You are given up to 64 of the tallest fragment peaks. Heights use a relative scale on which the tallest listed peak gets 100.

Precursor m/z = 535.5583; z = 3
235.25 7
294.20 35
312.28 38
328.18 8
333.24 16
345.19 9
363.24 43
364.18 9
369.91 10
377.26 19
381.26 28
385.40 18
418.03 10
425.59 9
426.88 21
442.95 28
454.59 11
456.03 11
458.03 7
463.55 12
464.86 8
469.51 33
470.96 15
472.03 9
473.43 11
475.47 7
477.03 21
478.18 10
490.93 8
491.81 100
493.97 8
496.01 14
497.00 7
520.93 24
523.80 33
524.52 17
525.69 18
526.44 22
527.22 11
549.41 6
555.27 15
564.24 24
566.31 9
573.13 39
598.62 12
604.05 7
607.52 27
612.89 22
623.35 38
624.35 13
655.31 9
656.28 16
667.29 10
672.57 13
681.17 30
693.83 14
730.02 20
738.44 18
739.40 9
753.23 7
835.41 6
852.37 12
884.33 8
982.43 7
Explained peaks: 294.20 = b2, 312.28 = y6²⁺, 363.24 = b3-H3PO4 or y3-H2O, 369.91 = y7²⁺, 377.26 = b5²⁺, 381.26 = y3, 385.40 = b6-H3PO4²⁺, 426.88 = y8²⁺, 442.95 = b7-H3PO4²⁺, 566.31 = y5, 573.13 = y10²⁺, 607.52 = y11-H3PO4²⁺, 612.89 = b10²⁺, 623.35 = y6, 655.31 = b5-H3PO4, 656.28 = y11²⁺, 730.02 = b12²⁺, 738.44 = y7, 739.40 = y7 M+1, 753.23 = b5, 835.41 = y8-NH3, 852.37 = y8, 884.33 = b7-H3PO4, 982.43 = b7
First choice: RHS(ph)YENDGGQPHK
Estimated confidence: 99%
Error: +0.1 ppm | Explained intensity: 44% | Bonds covered: 8 of 12 | Observed mass: 1603.653 Da | Residues the ladder does not order: R1-H2, Y4-E5, G9-Q10, P11-H12

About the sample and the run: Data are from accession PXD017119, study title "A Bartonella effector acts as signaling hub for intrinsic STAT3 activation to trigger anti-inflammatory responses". The specimen is from Mus musculus. Recorded for this sample: strain: JAWS II; extract: TiO2 phosphopeptide enrichment. MS used: LTQ Orbitrap Elite. Expect fragment mass errors of up to 0.5 m/z.